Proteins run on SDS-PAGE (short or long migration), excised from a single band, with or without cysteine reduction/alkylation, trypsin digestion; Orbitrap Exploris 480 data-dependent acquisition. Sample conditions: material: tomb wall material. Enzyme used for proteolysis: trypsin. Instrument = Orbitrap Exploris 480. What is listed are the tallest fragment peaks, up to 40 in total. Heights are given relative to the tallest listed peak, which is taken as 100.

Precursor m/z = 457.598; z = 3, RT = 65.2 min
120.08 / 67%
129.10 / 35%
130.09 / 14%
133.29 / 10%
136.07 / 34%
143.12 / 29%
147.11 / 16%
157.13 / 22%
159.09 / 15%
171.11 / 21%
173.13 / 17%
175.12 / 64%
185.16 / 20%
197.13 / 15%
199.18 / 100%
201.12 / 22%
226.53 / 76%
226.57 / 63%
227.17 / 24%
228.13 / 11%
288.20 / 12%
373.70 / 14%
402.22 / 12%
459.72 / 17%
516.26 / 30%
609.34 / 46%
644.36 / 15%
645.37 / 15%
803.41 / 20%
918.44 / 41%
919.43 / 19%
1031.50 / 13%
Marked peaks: 136.07 [Y immonium] | 173.13 [internal SL-CO] | 175.12 [y1] | 199.18 [a2] | 201.12 [internal SL] | 227.17 [b2] | 373.70 [y6^2] | 402.22 [y7^2] | 459.72 [y8^2] | 516.26 [y9^2] | 609.34 [y5] | 803.41 [y7] | 918.44 [y8]
Peptide matches:
1. LLLLDGHSLAYR, probability 0.99
Intensity explained: 47% | Bond coverage: 7 of 11 | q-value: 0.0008 | Residues the ladder does not order: S8-Y11